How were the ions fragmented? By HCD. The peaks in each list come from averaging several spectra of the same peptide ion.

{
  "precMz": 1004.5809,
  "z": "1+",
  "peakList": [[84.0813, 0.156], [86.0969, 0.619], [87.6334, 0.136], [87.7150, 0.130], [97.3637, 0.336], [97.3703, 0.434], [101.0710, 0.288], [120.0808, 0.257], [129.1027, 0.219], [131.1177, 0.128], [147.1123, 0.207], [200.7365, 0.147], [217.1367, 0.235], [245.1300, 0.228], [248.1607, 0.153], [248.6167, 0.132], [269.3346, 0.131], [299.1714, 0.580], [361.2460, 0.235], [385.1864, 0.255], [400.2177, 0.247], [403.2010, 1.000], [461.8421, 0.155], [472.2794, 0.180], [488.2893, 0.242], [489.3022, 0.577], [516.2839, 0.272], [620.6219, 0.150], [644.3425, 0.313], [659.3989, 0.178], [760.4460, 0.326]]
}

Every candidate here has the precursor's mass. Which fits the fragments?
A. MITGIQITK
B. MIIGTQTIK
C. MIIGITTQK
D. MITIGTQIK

Option A.

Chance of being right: 99%
Peak labels: {"y1": 147.1123, "y2": 248.1607, "y3": 361.2460, "y4": 489.3022, "y6": 659.3989, "y7": 760.4460, "b2": 245.1300, "b4": 403.2010, "b5": 516.2839, "b6": 644.3425, "y1-H2O": 129.1027, "y4-NH3": 472.2794, "b4-H2O": 385.1864, "a2": 217.1367, "a5": 488.2893, "internal-GIQ": 299.1714, "internal-TGIQ": 400.2177, "imm K-NH3": 84.0813, "imm L/I": 86.0969, "imm Q": 101.0710}